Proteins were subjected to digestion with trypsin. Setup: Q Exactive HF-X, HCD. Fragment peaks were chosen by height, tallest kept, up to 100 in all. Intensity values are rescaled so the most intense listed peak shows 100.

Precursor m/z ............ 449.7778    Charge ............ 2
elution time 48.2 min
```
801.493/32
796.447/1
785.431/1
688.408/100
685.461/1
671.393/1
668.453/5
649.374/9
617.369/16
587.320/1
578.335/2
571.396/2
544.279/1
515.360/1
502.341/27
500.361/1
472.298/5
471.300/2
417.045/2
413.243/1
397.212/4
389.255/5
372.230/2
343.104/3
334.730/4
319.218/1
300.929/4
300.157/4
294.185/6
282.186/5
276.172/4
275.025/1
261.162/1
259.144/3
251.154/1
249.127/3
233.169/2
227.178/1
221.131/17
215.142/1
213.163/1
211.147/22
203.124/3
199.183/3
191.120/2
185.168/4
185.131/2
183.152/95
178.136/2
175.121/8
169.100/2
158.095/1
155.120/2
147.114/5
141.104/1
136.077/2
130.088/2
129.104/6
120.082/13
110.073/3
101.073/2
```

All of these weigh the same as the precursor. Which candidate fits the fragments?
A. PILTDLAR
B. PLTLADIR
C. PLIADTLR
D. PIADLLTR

D: PIADLLTR. Matches among the b and y ions: 4 for A, 5 for B, 5 for C and 10 for D.

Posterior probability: 0.99
Matched peaks: {"y1-NH3": 158.095, "y1": 175.121, "a2": 183.152, "int(IA)": 185.131, "int(LL-CO)": 199.183, "b2": 211.147, "int(LT)": 215.142, "int(LL)": 227.178, "y2-NH3": 259.144, "y2": 276.172, "b3": 282.186, "int(IAD)": 300.157, "y3-NH3": 372.230, "y3": 389.255, "b4": 397.212, "int(IADL)": 413.243, "y4": 502.341, "y5": 617.369, "y6": 688.408, "y7": 801.493}